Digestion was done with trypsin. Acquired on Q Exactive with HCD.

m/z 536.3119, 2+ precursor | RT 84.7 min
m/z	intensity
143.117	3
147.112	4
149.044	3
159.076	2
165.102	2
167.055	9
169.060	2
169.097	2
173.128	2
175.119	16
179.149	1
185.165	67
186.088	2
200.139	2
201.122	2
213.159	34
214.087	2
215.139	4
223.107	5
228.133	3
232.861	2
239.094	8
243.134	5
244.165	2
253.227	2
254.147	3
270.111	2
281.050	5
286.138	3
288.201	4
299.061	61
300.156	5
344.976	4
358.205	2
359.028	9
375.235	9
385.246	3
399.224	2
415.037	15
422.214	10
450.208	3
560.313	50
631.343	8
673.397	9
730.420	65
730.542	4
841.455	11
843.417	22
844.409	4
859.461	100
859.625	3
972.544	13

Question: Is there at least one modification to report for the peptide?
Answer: Nope.

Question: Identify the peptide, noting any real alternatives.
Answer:
1. VLEGLGQSLR [0.99]

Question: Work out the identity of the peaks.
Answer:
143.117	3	unknown
147.112	4	unknown
149.044	3	unknown
159.076	2	unknown
165.102	2	unknown
167.055	9	unknown
169.060	2	unknown
169.097	2	unknown
173.128	2	int SL-CO
175.119	16	y1
179.149	1	unknown
185.165	67	a2
186.088	2	int GQ
200.139	2	unknown
201.122	2	int SL
213.159	34	b2
214.087	2	unknown
215.139	4	int LE-CO
223.107	5	unknown
228.133	3	int GLG
232.861	2	unknown
239.094	8	unknown
243.134	5	int LE
244.165	2	unknown
253.227	2	unknown
254.147	3	unknown
270.111	2	unknown
281.050	5	unknown
286.138	3	unknown
288.201	4	y2
299.061	61	unknown
300.156	5	int LEG
344.976	4	unknown
358.205	2	y3-NH3
359.028	9	unknown
375.235	9	y3
385.246	3	unknown
399.224	2	b4
415.037	15	unknown
422.214	10	unknown
450.208	3	unknown
560.313	50	y5
631.343	8	unknown
673.397	9	y6
730.420	65	y7
730.542	4	unknown
841.455	11	y8-H2O
843.417	22	unknown
844.409	4	unknown
859.461	100	y8
859.625	3	unknown
972.544	13	y9